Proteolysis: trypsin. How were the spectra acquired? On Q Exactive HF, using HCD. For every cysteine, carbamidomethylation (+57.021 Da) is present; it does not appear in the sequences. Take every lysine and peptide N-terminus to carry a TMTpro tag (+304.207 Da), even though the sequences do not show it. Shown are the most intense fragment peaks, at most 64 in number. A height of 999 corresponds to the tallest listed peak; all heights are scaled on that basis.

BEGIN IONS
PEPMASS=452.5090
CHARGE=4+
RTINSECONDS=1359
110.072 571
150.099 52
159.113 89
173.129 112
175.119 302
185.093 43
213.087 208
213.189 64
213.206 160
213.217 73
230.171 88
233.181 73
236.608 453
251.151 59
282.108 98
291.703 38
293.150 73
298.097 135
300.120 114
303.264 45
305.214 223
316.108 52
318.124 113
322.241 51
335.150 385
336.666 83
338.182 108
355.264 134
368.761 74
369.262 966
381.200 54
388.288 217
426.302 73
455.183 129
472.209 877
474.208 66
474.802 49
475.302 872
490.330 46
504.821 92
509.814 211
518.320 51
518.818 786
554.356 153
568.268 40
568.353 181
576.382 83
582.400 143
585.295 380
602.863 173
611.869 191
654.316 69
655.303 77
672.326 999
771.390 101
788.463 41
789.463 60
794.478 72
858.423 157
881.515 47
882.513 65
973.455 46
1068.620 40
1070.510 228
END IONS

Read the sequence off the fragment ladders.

Precursor m/z = 452.5090, charge = 4+, neutral mass = 1806.007 Da.

y ladder (C-terminus first), start = water + proton (19.018):
y1 175.119: +156.101 = R
y2 335.150: +160.031 = C(+57.02)
y3 472.209: +137.059 = H
y4 585.295: +113.086 = L/I
y5 672.326: +87.031 = S
y6 771.390: +99.064 = V
y7 858.423: +87.033 = S
y8 973.455: +115.032 = D
y9 1070.510: +97.055 = P
The whole peptide (MH+) lies 736.50 above the last y ion, matching K(+304.21) with the terminal +304.21

KPDSVSLHCR matches; calculated mass 1806.007 Da. The masses do not tell L from I, so that choice is not read from the ladders.

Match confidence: 99%
Fragment assignments:
- 672.326: y(5)
- 369.262: b(1)^2
- 472.209: y(3)
- 475.302: b(3)^2
- 518.818: b(4)^2
- 110.072: imm(H)
- 236.608: y(3)^2
- 335.150: y(2)
- 585.295: y(4)
- 175.119: y(1)
- 1070.510: y(9)
- 305.214: whole tag
- 509.814: b(4)-H2O^2
- 213.087: internal-PD
- 611.869: b(6)^2
- 568.353: b(5)^2
- 602.863: b(6)-H2O^2
- 858.423: y(7)
- 298.097: internal-HC
- 455.183: y(3)-NH3
- 300.120: internal-PDS
- 318.124: y(2)-NH3
- 338.182: internal-SLH
- 771.390: y(6)
- 282.108: internal-PDS-H2O
- 336.666: y(5)^2
- 655.303: y(5)-NH3
- 293.150: y(4)^2
- 654.316: y(5)-H2O
- 251.151: internal-LH
- 973.455: y(8)
- 185.093: internal-PD-CO
- 568.268: y(4)-NH3